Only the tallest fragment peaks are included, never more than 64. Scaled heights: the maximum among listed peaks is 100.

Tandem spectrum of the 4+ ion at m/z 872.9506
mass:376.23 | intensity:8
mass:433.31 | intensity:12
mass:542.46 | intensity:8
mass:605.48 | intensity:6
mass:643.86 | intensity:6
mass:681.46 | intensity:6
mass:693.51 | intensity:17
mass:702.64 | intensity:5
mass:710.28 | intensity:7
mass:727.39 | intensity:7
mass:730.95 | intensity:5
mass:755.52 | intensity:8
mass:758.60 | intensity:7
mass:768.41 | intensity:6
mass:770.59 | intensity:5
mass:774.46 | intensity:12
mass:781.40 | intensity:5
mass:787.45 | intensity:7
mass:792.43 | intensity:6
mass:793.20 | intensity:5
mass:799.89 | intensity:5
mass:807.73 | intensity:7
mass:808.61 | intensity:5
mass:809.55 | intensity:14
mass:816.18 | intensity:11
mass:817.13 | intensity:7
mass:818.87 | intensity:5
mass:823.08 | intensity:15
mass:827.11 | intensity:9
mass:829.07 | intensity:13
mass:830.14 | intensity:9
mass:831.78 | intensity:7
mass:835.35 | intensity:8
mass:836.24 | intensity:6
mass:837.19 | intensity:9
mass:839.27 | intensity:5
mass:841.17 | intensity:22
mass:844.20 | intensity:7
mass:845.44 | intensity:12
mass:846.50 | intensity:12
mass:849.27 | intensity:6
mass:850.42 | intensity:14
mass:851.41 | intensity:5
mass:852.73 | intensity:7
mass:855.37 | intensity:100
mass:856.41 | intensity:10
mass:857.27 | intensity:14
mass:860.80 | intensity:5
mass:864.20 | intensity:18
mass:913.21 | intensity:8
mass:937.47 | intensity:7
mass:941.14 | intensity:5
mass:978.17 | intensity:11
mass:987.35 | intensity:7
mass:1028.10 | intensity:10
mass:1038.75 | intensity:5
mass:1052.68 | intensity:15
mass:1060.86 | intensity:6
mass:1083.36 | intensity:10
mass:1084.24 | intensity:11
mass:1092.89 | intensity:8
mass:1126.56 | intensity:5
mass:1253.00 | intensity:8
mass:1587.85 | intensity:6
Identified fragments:
- y1, 376.23
- y4, 605.48
- y12++ or b11++, 693.51
- y5, 768.41
- b14++, 823.08
- y15++, 844.20
- b17++, 937.47
- y19-H2O++, 978.17
- y19++, 987.35
- y20++ or b19++, 1052.68
Candidates, best first:
1) (+229.16)-SGPEYASFFAVMGASAAMVFSALGAAYGTAK(+229.16), very likely, 90%
Formula: C154[13C]8H244N34[15N]2O45S2
Matched intensity: 16%
Precursor neutral mass: 3487.773 Da

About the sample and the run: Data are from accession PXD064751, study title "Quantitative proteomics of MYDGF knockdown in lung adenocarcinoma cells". Sample organism: Homo sapiens. The peptides result from digestion with trypsin. Acquisition details: instrument Orbitrap Fusion Lumos, fragmentation CID. Fragment masses are of low resolution, good to about 0.5 m/z.